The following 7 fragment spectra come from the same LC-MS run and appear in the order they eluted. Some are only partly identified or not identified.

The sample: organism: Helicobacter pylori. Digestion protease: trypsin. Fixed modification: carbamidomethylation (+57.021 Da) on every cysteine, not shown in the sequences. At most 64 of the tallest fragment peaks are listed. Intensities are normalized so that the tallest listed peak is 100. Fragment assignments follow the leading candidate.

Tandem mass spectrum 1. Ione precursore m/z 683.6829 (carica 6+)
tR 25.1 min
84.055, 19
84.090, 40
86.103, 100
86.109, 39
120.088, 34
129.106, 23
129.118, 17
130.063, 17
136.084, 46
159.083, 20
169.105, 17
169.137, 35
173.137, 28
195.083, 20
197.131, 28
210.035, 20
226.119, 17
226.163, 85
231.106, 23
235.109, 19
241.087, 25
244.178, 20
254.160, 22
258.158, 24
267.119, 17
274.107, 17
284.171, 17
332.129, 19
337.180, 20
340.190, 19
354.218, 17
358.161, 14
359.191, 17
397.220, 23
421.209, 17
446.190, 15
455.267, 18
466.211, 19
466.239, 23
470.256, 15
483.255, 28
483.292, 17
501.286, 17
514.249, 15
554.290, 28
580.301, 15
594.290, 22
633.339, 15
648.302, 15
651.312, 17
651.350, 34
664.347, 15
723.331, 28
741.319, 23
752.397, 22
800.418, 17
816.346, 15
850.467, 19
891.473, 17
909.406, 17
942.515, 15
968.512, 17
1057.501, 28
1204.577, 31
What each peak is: b(2)-H2O at 241.087; b(8)-H2O^2 at 446.190; b(4)-H2O at 466.239; b(5)-H2O at 594.290; b(6)-H2O at 723.331; b(6) at 741.319; b(8) at 909.406; y(7) at 942.515; y(8) at 1057.501; b(11) at 1204.577
Peptide matches: {"EEPKQEPAPVVEEKPAVESGTIIASIYFDFDKYEIK picked at isotope +1": 0.30, "EEPKQEPAPVVEEKPAIESGTIIASVYFDFDKYEIK picked at isotope +1": 0.30}
The fragments do not clearly separate these candidates.
Neutral mass: 4096.054 Da (M+1 peak)

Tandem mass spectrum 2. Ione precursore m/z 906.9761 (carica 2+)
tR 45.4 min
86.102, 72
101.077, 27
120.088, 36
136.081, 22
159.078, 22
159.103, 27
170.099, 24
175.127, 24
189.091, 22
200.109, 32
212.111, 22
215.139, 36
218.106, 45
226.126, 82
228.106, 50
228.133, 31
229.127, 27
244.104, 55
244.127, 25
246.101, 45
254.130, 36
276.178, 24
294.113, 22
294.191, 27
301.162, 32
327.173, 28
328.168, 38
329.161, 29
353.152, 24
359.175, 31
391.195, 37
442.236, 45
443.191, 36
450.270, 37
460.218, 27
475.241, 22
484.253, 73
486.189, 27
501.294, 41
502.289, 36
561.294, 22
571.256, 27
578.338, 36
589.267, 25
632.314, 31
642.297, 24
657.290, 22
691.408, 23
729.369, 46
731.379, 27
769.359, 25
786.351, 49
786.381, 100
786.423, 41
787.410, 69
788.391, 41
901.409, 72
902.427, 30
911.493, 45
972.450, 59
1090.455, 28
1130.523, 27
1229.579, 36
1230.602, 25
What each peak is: b(2) at 189.091; a(3) at 218.106; b(3)-H2O at 228.106; b(3) at 246.101; y(2) at 294.191; y(4) at 450.270; y(5)-NH3 at 561.294; y(5) at 578.338; y(6) at 691.408; b(9) at 901.409; b(9) M+1 at 902.427; y(8) at 911.493
Peptide matches: {"TSGAEWGLVGYIQGVFK picked at isotope +1": 0.90}
Mods: none | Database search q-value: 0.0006 | Neutral mass: 1811.938 Da (M+1 peak) | Residues the ladder does not order: T1-S2, A4-V9, G10-Y11, G14-V15, F16-K17

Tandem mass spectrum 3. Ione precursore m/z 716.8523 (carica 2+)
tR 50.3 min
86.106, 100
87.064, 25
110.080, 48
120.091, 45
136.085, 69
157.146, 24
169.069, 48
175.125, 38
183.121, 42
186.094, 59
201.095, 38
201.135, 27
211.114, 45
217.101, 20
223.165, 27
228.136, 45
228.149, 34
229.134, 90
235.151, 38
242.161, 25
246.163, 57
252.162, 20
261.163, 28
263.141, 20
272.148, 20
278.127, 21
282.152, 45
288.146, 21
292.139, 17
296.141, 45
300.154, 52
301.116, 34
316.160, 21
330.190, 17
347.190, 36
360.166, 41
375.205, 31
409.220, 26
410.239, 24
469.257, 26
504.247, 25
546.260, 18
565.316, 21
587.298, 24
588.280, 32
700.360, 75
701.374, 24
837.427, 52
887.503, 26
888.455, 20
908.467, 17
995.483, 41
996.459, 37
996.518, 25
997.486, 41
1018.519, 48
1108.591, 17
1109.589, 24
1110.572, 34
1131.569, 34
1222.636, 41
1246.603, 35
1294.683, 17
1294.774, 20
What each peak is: y(1) at 175.125; b(2) at 186.094; b(3) at 301.116; y(3) at 469.257; y(7) at 887.503; y(8) at 1018.519; b(10) at 1110.572; y(9) at 1131.569; y(10) at 1246.603
Peptide matches: {"NADIMLFSAFFR picked at isotope +1": 0.90}
Mods: none | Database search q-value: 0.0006 | Neutral mass: 1431.690 Da (M+1 peak) | Residues the ladder does not order: N1-A2, L6-A9

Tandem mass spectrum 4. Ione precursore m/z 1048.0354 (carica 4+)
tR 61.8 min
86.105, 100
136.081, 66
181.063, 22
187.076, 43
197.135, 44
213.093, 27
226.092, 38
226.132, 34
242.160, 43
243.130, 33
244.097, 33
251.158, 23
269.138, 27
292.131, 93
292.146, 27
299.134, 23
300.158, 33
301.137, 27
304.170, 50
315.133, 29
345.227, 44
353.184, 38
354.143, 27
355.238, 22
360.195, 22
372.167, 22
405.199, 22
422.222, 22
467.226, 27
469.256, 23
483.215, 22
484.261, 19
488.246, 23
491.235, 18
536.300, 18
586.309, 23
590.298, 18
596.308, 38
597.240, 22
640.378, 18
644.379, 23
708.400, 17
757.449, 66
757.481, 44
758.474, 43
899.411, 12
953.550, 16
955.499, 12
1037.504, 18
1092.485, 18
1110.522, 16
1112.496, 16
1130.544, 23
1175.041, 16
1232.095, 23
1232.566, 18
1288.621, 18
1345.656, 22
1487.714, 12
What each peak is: b(2) at 187.076; GAY internal at 292.131; b(3) at 300.158; y(3) at 345.227; b(4)-H2O at 353.184; FSH internal at 372.167; y(13)^3 at 491.235; y(6) at 644.379; y(7) at 757.449; y(19)^2 at 1110.522; b(11) at 1130.544; y(20)^2 at 1175.041; y(21)^2 at 1232.095; y(22)^2 at 1288.621
Peptide matches: {"ADIAGAYQIINQQLLLNEFSHLTYANREEDLGLEGLR picked at isotope +1": 0.50, "ADIAGAYQIIN(deam)QQLLLNEFSHLTYANREEDLGLEGLR": 0.15, "ADIAGAYQIINQQLLLN(deam)EFSHLTYANREEDLGLEGLR": 0.10, "ADIAGAYQIINQQLLLNEFSHLTYAN(deam)REEDLGLEGLR": 0.05}
Deamidation and a 13C precursor both add about 1 Da.
Neutral mass: 4188.112 Da (M+1 peak)

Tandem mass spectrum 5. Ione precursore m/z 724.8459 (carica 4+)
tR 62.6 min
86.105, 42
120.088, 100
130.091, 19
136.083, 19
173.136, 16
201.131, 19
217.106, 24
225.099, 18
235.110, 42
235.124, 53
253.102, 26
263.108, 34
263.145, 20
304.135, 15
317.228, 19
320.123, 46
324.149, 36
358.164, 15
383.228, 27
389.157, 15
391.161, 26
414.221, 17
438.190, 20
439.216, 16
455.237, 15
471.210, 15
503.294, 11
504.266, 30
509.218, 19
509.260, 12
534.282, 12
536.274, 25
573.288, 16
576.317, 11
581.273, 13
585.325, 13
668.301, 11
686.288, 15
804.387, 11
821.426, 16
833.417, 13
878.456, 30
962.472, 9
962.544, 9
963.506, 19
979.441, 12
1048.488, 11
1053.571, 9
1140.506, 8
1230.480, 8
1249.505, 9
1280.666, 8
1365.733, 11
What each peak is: y(1)-NH3 at 130.091; a(2) at 235.110; b(2) at 263.108; y(3) at 317.228; b(3) at 320.123; b(4) at 391.161; y(4) at 503.294; b(6)-H2O at 573.288; y(7)-NH3 at 804.387; y(7) at 821.426; b(8) at 833.417; y(8) at 878.456; y(10) at 1140.506
Peptide matches: {"DFGAISIENHGVLECLDFGFNGWGLK picked at isotope +1": 0.75, "DFGAISIEN(deam)HGVLECLDFGFNGWGLK": 0.15}
Deamidation and a 13C precursor both add about 1 Da.
Neutral mass: 2895.354 Da (M+1 peak)

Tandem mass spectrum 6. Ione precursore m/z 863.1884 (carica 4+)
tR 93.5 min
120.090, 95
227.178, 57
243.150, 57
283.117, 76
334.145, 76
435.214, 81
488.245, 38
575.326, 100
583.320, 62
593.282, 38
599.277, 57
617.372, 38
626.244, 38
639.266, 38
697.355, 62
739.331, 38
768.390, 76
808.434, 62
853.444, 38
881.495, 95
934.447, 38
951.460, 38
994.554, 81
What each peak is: II internal at 227.178; b(3) at 334.145; y(5) at 575.326; PYSYD internal at 626.244; b(6) at 697.355; b(7) at 768.390; y(15)^2 at 808.434; b(8) at 881.495; b(9) at 994.554
Peptide matches: {"DAFIIHALIPYSYDTIIMDLDSPAPTPPSFK picked at isotope +1": 0.60}
Neutral mass: 3448.724 Da (M+1 peak)

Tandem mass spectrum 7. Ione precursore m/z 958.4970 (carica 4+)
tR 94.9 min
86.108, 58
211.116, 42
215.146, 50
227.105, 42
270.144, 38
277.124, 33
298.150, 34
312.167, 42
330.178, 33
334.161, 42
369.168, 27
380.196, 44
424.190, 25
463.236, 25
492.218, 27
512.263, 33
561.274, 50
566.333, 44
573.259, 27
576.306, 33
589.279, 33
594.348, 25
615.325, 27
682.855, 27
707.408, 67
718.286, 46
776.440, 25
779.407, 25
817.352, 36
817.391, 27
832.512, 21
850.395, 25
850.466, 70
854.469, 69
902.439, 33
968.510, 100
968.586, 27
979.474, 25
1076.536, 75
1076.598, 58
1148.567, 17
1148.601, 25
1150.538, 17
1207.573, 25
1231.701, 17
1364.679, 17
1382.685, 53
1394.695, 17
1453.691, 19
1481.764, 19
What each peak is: b(2) at 215.146; HLFN internal at 512.263; a(5) at 566.333; b(5)-H2O at 576.306; b(5) at 594.348; b(12)-H2O^2 at 682.855; b(6) at 707.408; y(7) at 779.407; y(8) at 850.466; b(7) at 854.469; b(8) at 968.510; y(9) at 979.474; y(10) at 1076.536; b(10)-H2O at 1148.601; y(11) at 1207.573; b(12)-H2O at 1364.679; b(12) at 1382.685; b(13) at 1481.764
Peptide matches: {"TLLEHLFNPTTDVSSIGLIITDLEMPEASGFEVIK picked at isotope +1": 0.90}
Mods: none | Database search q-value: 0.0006 | Neutral mass: 3829.959 Da (M+1 peak) | Residues the ladder does not order: T1-L2, L3-H5, P9-D12, S14-E24, S29-K35